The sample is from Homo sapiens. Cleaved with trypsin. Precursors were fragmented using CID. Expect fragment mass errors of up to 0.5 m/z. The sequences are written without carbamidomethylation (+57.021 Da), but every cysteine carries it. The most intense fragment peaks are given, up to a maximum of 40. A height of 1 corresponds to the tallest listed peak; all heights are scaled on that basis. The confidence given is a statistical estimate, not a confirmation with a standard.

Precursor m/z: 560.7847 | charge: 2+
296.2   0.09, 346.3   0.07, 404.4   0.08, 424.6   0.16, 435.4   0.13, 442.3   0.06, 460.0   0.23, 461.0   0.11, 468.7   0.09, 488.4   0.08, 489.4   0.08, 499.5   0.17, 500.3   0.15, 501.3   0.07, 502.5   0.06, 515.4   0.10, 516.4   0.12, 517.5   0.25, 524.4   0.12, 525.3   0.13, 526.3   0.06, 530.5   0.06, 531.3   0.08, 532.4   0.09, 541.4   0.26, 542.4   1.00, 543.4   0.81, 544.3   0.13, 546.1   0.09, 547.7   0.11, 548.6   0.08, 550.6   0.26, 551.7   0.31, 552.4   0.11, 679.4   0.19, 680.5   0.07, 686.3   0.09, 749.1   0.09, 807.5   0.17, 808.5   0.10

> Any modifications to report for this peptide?
None to report.

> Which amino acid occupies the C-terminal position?
Arginine, i.e. R.

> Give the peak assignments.
296.2 b3-H2O
404.4 y6++
435.4 y3
442.3 b4
517.5 y8++
532.4 y4-H2O
551.7 precursor-H2O++
679.4 y5
680.5 y5 M+1
686.3 b6
807.5 y6
808.5 y6 M+1

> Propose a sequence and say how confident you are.
- SPEKEDFLR | 0.99

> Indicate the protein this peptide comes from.
ADAM DEC1 (ADAMDEC1, O15204), residues 207 to 215.

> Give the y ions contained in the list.
y3, y5, y6 and y8.

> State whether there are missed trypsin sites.
The peptide has 1, after K4.

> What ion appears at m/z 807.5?
The peak at m/z 807.5 is assigned to y6, which represents the last 6 residues (KEDFLR), charge 1+.